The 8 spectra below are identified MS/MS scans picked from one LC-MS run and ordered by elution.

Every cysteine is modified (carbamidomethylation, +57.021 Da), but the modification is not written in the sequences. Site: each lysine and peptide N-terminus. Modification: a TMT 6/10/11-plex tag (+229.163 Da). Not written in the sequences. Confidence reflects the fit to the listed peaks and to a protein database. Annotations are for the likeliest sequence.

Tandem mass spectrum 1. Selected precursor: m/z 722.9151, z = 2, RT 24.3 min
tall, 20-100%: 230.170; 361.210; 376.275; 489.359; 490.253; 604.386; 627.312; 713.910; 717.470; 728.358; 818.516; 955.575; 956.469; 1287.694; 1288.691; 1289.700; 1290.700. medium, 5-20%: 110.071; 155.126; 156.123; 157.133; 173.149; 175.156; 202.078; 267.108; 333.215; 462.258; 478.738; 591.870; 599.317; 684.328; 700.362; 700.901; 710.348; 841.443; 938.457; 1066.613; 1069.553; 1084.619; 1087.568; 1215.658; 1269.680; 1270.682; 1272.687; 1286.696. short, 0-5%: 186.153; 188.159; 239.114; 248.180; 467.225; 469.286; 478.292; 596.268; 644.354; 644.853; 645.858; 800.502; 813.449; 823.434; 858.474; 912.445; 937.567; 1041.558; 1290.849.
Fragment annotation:
376.275,y1 +K
489.359,y2 +I
604.386,y3 +D
717.470,y4 +L
818.516,y5 +T
955.575,y6 +H
478.292,y6^2+
1084.619,y7 +E
361.210,b1 +M
490.253,b2 +E
627.312,b3 +H
728.358,b4 +T
841.443,b5 +L
956.469,b6 +D
478.738,b6^2+
1069.553,b7 +I
800.502,y5-H2O
937.567,y6-H2O
469.286,y6-H2O^2+
1066.613,y7-H2O
710.348,b4-H2O
823.434,b5-H2O
938.457,b6-H2O
333.215,a1
462.258,a2
599.317,a3
700.362,a4
813.449,a5
1041.558,a7
713.910,prec-H2O^2+
239.114,internal-HT
267.108,internal-EH
467.225,internal-HTLD
110.071,immonium H
230.170,intact tag
Candidate peptides:
- MEHTLDIK | almost certain
PTMs: only the fixed ones
Calculated monoisotopic mass: 1443.8161 Da
Residues whose order the peaks leave open: none

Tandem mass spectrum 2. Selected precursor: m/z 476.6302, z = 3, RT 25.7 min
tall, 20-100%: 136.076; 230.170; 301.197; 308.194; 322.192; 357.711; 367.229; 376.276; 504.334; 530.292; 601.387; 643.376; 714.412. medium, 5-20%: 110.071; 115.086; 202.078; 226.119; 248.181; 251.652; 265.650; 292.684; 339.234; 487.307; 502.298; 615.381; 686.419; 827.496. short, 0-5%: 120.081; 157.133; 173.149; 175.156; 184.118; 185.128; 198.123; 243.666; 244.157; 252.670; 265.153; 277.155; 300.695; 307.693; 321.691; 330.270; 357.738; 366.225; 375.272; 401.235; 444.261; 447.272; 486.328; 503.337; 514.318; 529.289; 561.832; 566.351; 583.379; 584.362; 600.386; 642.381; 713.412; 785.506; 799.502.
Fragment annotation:
376.276,y1 +K
504.334,y2 +Q
252.670,y2^2+
601.387,y3 +P
301.197,y3^2+
357.738,y4^2+ +L
785.506,y5 +A
367.229,b1 +H
184.118,b1^2+
530.292,b2 +Y
265.650,b2^2+
643.376,b3 +L
322.192,b3^2+
714.412,b4 +A
357.711,b4^2+
827.496,b5 +L
487.307,y2-NH3
244.157,y2-NH3^2+
583.379,y3-H2O
584.362,y3-NH3
292.684,y3-NH3^2+
339.234,a1
502.298,a2
615.381,a3
686.419,a4
799.502,a5
157.133,internal-LA-CO
185.128,internal-LA
198.123,internal-PQ-CO
226.119,internal-PQ
277.155,internal-YL
110.071,immonium H
136.076,immonium Y
230.170,intact tag
Candidate peptides:
- HYLALPQK | almost certain
PTMs: only the fixed ones
Calculated monoisotopic mass: 1426.8702 Da
Residues whose order the peaks leave open: none

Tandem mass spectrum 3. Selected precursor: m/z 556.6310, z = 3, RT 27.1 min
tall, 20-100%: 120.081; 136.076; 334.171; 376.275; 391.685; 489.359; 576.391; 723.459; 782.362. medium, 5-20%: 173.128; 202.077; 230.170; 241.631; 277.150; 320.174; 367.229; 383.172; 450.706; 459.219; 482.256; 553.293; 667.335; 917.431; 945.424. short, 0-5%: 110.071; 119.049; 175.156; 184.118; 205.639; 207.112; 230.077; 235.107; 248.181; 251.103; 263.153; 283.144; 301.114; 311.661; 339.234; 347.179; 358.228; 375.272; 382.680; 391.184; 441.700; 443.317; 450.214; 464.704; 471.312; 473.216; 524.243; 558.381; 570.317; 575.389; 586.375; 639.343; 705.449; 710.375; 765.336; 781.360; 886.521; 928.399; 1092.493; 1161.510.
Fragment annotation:
376.275,y1 +K
489.359,y2 +I
576.391,y3 +S
723.459,y4 +F
886.521,y5 +Y
367.229,b1 +H
184.118,b1^2+
482.256,b2 +D
241.631,b2^2+
553.293,b3 +A
277.150,b3^2+
667.335,b4 +N
334.171,b4^2+
782.362,b5 +D
391.685,b5^2+
945.424,b6 +Y
473.216,b6^2+
1092.493,b7 +F
558.381,y3-H2O
705.449,y4-H2O
765.336,b5-NH3
382.680,b5-H2O^2+
383.172,b5-NH3^2+
928.399,b6-NH3
464.704,b6-NH3^2+
1161.510,b8-H2O
339.234,a1
639.343,a4
917.431,a6
207.112,internal-FS-CO
230.077,internal-ND
235.107,internal-FS
301.114,internal-DAN
110.071,immonium H
120.081,immonium F
136.076,immonium Y
230.170,intact tag
Candidate peptides:
- HDANDYFSIK | almost certain
PTMs: only the fixed ones
Calculated monoisotopic mass: 1666.8721 Da
Residues whose order the peaks leave open: none

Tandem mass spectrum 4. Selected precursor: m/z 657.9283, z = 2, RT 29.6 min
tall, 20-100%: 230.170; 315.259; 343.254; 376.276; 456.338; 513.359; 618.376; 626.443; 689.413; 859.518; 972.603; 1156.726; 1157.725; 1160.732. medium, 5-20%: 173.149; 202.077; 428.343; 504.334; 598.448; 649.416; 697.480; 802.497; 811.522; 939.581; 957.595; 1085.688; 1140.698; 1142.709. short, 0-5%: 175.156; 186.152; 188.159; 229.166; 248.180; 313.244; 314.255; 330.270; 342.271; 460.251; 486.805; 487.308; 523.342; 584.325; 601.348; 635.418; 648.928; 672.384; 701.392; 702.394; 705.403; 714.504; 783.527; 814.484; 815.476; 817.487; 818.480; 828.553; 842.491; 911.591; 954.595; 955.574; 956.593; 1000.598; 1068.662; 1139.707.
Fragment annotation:
376.276,y1 +K
504.334,y2 +Q
618.376,y3 +N
689.413,y4 +A
802.497,y5 +I
859.518,y6 +G
972.603,y7 +I
486.805,y7^2+
343.254,b1 +I
456.338,b2 +I
513.359,b3 +G
626.443,b4 +I
697.480,b5 +A
811.522,b6 +N
939.581,b7 +Q
487.308,y2-NH3
601.348,y3-NH3
672.384,y4-NH3
842.491,y6-NH3
955.574,y7-NH3
315.259,a1
428.343,a2
598.448,a4
783.527,a6
911.591,a7
648.928,prec-H2O^2+
649.416,prec-NH3^2+
230.170,intact tag
Candidate peptides:
- IIGIANQK | almost certain
PTMs: only the fixed ones
Calculated monoisotopic mass: 1313.8437 Da
Residues whose order the peaks leave open: none

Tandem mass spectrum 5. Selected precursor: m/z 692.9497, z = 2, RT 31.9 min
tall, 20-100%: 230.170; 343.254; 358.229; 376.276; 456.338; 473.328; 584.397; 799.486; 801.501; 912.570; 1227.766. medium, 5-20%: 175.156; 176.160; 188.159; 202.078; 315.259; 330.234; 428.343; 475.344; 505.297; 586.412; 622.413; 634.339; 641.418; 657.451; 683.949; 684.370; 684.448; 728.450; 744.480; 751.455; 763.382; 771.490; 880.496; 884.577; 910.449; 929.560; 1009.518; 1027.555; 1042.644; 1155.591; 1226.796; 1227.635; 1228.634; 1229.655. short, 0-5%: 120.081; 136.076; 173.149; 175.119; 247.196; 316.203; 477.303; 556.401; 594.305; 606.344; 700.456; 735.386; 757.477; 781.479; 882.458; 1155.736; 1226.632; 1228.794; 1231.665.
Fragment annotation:
376.276,y1 +K
473.328,y2 +P
586.412,y3 +L
657.451,y4 +A
744.480,y5 +S
801.501,y6 +G
929.560,y7 +Q
1042.644,y8 +L
343.254,b1 +L
456.338,b2 +L
584.397,b3 +Q
641.418,b4 +G
728.450,b5 +S
799.486,b6 +A
912.570,b7 +L
781.479,b6-H2O
315.259,a1
428.343,a2
556.401,a3
700.456,a5
771.490,a6
884.577,a7
683.949,prec-H2O^2+
230.170,intact tag
684.448,prec-H2O^2+ M+1
Candidate peptides:
- LLQGSALPK | almost certain
PTMs: only the fixed ones
Calculated monoisotopic mass: 1383.8855 Da
Residues whose order the peaks leave open: none

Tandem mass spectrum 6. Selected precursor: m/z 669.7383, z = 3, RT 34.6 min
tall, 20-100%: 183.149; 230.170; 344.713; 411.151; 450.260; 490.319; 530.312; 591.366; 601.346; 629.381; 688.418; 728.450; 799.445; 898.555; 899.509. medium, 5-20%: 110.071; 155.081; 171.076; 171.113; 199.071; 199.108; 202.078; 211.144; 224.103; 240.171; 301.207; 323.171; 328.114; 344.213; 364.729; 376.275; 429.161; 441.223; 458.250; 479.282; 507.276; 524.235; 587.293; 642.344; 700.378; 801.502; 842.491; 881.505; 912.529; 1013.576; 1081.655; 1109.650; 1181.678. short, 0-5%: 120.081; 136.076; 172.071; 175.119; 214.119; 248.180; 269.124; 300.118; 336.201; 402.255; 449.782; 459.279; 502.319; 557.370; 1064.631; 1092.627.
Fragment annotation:
376.275,y1 +K
490.319,y2 +N
591.366,y3 +T
688.418,y4 +P
344.713,y4^2+
801.502,y5 +L
898.555,y6 +P
449.782,y6^2+
301.207,b1 +A
402.255,b2 +T
459.279,b3 +G
530.312,b4 +A
629.381,b5 +V
728.450,b6 +V
842.491,b7 +N
899.509,b8 +G
1109.650,b10 +PI
336.201,y4-NH3^2+
881.505,b8-H2O
1092.627,b10-NH3
502.319,a4
1081.655,a10
155.081,internal-GP
171.113,internal-AV
172.071,internal-NG
183.149,internal-PI-CO
199.108,internal-PT
211.144,internal-PI
214.119,internal-VN
269.124,internal-NGP
230.170,intact tag
Candidate peptides:
- ATGAVVNGPIPLPTNK | almost certain
PTMs: only the fixed ones
Calculated monoisotopic mass: 2006.1930 Da
Residues whose order the peaks leave open: P9-I10

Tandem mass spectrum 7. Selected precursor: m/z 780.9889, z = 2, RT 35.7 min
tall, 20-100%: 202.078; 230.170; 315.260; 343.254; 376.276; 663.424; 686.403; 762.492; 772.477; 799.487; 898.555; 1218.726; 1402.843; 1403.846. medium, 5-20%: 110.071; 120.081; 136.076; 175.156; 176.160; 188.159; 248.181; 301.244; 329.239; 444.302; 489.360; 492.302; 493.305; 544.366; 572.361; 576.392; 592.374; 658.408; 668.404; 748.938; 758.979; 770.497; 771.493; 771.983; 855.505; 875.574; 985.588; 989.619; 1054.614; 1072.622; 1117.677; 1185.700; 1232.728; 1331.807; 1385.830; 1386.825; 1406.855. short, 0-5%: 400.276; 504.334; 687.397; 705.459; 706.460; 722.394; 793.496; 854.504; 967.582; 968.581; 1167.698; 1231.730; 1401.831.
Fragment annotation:
376.276,y1 +K
489.360,y2 +L
576.392,y3 +S
663.424,y4 +S
762.492,y5 +V
875.574,y6 +L
989.619,y7 +N
1117.677,y8 +Q
1218.726,y9 +T
343.254,b1 +I
444.302,b2 +T
572.361,b3 +Q
686.403,b4 +N
799.487,b5 +L
898.555,b6 +V
985.588,b7 +S
1072.622,b8 +S
1185.700,b9 +L
967.582,b7-H2O
1054.614,b8-H2O
1167.698,b9-H2O
315.260,a1
544.366,a3
658.408,a4
771.493,a5
771.983,prec-H2O^2+
772.477,prec-NH3^2+
230.170,intact tag
968.581,b7-H2O M+1
Candidate peptides:
- ITQNLVSSLK | almost certain
PTMs: only the fixed ones
Calculated monoisotopic mass: 1559.9652 Da
Residues whose order the peaks leave open: none

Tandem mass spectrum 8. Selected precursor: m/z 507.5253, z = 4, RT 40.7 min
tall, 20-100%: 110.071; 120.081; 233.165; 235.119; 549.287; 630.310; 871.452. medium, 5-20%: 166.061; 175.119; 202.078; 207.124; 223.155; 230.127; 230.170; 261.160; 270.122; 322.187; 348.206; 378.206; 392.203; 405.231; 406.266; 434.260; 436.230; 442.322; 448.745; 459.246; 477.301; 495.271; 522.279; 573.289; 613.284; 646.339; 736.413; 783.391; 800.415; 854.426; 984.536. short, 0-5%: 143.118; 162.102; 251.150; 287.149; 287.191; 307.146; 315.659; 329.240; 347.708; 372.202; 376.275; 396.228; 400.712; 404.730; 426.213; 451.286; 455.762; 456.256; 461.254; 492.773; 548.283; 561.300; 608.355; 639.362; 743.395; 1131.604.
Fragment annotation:
175.119,y1 +R
322.187,y2 +F
459.246,y3 +H
230.127,y3^2+
573.289,y4 +N
287.149,y4^2+
630.310,y5 +G
315.659,y5^2+
743.395,y6 +L
372.202,y6^2+
800.415,y7 +G
400.712,y7^2+
871.452,y8 +A
436.230,y8^2+
984.536,y9 +I
492.773,y9^2+
1131.604,y10 +F
461.254,y12^3+ +HI
287.191,b1 +G
434.260,b2 +F
549.287,b3 +D
646.339,b4 +P
783.391,b5 +H
392.203,b5^2+
448.745,b6^2+ +I
522.279,b7^2+ +F
613.284,y5-NH3
307.146,y5-NH3^2+
854.426,y8-NH3
406.266,a2
207.124,internal-PH-CO
223.155,internal-HI-CO
233.165,internal-IF-CO
235.119,internal-PH
251.150,internal-HI
261.160,internal-IF
348.206,internal-PHI
495.271,internal-PHIF
608.355,internal-PHIFI
110.071,immonium H
120.081,immonium F
230.170,intact tag
Candidate peptides:
- GFDPHIFIAGLGNHFR | almost certain
PTMs: only the fixed ones
Calculated monoisotopic mass: 2026.0740 Da
Residues whose order the peaks leave open: none

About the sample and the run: Derived from Chryseobacterium sp. P567. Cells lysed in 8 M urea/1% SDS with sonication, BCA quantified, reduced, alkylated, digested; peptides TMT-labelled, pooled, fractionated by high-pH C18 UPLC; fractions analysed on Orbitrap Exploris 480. Sample details: strain: WX1; material: cells; time: 24 h; medium: doxycycline degradation medium. Peptides were generated by digestion with trypsin. Fragment spectra were generated by HCD and measured on Orbitrap Exploris 480.